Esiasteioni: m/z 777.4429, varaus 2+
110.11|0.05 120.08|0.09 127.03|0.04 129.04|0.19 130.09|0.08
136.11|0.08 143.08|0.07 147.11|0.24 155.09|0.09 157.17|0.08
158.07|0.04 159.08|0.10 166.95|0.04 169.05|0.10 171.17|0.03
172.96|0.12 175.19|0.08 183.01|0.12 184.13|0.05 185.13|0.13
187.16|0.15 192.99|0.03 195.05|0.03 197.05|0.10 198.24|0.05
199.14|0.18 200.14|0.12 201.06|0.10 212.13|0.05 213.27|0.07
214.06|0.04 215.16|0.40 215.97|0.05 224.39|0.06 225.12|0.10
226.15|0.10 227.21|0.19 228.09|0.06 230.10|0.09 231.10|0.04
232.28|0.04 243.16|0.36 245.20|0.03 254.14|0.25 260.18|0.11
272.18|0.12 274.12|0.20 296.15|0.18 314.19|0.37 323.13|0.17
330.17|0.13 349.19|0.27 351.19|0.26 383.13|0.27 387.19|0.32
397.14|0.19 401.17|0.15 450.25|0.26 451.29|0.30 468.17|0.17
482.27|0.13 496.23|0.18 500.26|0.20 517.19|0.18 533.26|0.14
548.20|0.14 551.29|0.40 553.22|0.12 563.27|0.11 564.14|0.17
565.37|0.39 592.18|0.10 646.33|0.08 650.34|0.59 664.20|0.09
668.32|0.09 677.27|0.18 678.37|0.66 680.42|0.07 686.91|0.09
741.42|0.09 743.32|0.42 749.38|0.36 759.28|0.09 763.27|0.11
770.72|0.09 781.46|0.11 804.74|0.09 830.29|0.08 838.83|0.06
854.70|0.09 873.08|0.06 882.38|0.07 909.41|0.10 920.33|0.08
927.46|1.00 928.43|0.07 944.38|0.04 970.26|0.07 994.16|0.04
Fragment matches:
147.11 y1
260.18 y2
517.19 y5
646.33 y6
743.32 y7
927.46 y9
243.16 b2
314.19 b3
330.17 y3-NH3
500.26 y5-NH3
225.12 b2-H2O
296.15 b3-H2O
496.23 b5-H2O
215.16 a2
928.43 y9 iso1
Peptide matches: {"EIALSLPSPEGLSLK": "99%"}
Modifications: none | Elemental formula: C70H120N16O23 | Theoretical neutral mass: 1552.8712 Da | Error: +0.0 ppm | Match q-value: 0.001

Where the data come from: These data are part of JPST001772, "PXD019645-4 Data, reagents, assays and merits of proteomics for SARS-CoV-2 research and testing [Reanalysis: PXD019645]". The digesting enzyme was trypsin. Run on Orbitrap Fusion Lumos. Fragment m/z values are accurate only to about 0.5.